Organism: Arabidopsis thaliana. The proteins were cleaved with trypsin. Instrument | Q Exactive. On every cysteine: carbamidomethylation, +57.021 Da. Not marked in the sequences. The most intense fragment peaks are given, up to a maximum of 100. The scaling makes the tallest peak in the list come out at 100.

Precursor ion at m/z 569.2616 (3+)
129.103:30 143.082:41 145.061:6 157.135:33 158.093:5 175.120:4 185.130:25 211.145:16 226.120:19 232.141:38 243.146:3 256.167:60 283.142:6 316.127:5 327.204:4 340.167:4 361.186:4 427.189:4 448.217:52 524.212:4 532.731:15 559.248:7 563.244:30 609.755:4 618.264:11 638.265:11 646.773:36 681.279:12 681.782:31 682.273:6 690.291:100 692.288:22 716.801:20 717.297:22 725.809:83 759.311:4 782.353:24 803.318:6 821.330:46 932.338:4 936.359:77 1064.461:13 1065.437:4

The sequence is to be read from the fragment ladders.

Precursor m/z 569.2616, charge 3+, neutral mass 1704.763 Da.

With water plus a proton (19.018) as the starting point, the y ladder from the C-terminus reads:
y1 175.120: +156.102 = R
y2 232.141: +57.021 = G
y3 361.186: +129.045 = E
y4 448.217: +87.031 = S
y5 563.244: +115.027 = D
y6 692.288: +129.044 = E
y7 821.330: +129.042 = E
y8 936.359: +115.029 = D
y9 1064.461: +128.102 = K
Subtract the last y ion from the whole peptide (MH+): 641.31 = a stretch of undetermined residues

b ions in order from the N-terminus, measured from a proton (1.007):
b2 143.082: +142.075 = maybe A + A
b3 256.167: +113.085 = L/I
b4 327.204: +71.037 = A

Between the cleavages of b 327.204 and y 1064.461, by the precursor mass: 315.11 = a gap that could be E + W

Combined: {142.075}LA{315.11}KDEEDSEGR. These steps give only the mass of each gap. Any L could be I.

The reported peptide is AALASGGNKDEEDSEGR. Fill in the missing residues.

The gap of 142.075 is AA, calculated 142.074.
The gap of 315.11 is SGGN, calculated 315.118.
Whole peptide: calculated 1704.755 Da, measured 1704.763.

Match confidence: 0.99
Assigned peaks: [(143.082, "b2"), (145.061, "int SG"), (157.135, "int AL-CO"), (158.093, "y1-NH3"), (175.120, "y1"), (185.130, "int AL"), (232.141, "y2"), (243.146, "int NK"), (256.167, "b3"), (316.127, "int SGGN"), (327.204, "b4"), (361.186, "y3"), (448.217, "y4"), (524.212, "y9-NH3^2"), (532.731, "y9^2"), (563.244, "y5"), (609.755, "y11-NH3^2"), (618.264, "y11^2"), (638.265, "y12-NH3^2"), (646.773, "y12^2"), (681.279, "y13-H2O^2"), (681.782, "y13-NH3^2"), (690.291, "y13^2"), (692.288, "y6"), (716.801, "y14-H2O^2"), (717.297, "y14-NH3^2"), (725.809, "y14^2"), (782.353, "y15^2"), (803.318, "y7-H2O"), (821.330, "y7"), (936.359, "y8"), (1064.461, "y9")]